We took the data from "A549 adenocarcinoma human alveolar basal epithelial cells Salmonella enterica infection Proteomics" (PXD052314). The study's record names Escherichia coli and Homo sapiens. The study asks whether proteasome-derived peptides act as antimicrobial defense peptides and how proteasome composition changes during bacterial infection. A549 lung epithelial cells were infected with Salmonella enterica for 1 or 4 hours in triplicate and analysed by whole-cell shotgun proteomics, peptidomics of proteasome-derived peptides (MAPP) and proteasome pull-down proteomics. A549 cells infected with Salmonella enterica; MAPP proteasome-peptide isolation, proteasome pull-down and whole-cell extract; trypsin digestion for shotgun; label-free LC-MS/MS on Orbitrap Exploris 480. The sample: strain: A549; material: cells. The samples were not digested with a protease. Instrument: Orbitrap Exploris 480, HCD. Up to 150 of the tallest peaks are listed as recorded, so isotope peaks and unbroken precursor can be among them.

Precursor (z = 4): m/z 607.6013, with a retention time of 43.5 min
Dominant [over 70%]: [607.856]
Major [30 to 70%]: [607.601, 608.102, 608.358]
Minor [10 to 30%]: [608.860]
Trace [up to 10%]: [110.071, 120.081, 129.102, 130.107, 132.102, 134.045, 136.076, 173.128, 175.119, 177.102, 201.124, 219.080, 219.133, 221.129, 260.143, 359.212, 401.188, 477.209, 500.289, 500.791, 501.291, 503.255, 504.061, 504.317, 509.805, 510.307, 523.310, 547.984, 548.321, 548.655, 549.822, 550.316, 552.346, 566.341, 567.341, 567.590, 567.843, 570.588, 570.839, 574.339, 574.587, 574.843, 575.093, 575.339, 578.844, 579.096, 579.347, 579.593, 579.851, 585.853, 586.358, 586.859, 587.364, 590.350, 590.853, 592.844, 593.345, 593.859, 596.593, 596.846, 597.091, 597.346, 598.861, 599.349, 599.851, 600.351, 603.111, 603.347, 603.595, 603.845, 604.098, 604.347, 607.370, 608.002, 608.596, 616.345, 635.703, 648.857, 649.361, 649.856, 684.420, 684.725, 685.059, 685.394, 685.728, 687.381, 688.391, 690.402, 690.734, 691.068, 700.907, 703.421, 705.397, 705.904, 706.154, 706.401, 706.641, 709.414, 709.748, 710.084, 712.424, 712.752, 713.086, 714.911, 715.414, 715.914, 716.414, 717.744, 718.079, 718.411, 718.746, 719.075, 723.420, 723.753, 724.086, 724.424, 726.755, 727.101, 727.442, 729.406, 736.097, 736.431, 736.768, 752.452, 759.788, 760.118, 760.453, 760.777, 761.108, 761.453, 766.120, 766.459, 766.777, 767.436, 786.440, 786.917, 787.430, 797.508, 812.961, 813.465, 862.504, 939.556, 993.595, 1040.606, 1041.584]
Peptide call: MKVFVTRRIPAEGRVALARAAD, almost certain
Modifications: none; Elemental formula: C106H183N35O28S; Matched intensity: 75%; Backbone bonds with an ion: 13 of 21; Source protein: Glyoxylate reductase/hydroxypyruvate reductase (GRHPR, Q9UBQ7); Protein positions: 7-28; Precursor neutral mass: 2426.376 Da; Order not fixed by the main ion series: F4-T6, P10-E12, G13-R14, A18-A21
Fragment assignments:
120.081 → imm(F)
134.045 → y1
260.143 → b2
359.212 → b3
500.289 → y10(2+)
500.791 → y10(2+) M+1
501.291 → y10(2+) M+2
503.255 → y5
509.805 → b8(2+)
510.307 → b8(2+) M+1
547.984 → b14(3+)
548.321 → b14(3+) M+1
548.655 → b14(3+) M+2
566.341 → b9(2+)
574.843 → y21(4+)
575.093 → y21(4+) M+1
575.339 → y21(4+) M+2
603.347 → p-NH3(4+)
603.595 → p-NH3(4+) M+1
603.845 → p-NH3(4+) M+2
604.098 → p-NH3(4+) M+3
607.601 → p(4+)
607.856 → p(4+) M+1
608.102 → p(4+) M+2
608.358 → p(4+) M+3
616.345 → y6
648.857 → y13(2+)
649.361 → y13(2+) M+1
649.856 → y13(2+) M+2
687.381 → y7
690.402 → y19(3+)
690.734 → y19(3+) M+1
691.068 → y19(3+) M+2
705.397 → y14(2+)
705.904 → y14(2+) M+1
706.401 → b6
714.911 → b12(2+)
715.414 → b12(2+) M+1
715.914 → b12(2+) M+2
716.414 → b12(2+) M+3
723.420 → y20(3+)
723.753 → y20(3+) M+1
724.086 → y20(3+) M+2
724.424 → y20(3+) M+3
766.120 → y21(3+)
766.459 → y21(3+) M+1
786.440 → y8
812.961 → b14-NH3(2+)
813.465 → b14-NH3(2+) M+1
862.504 → b7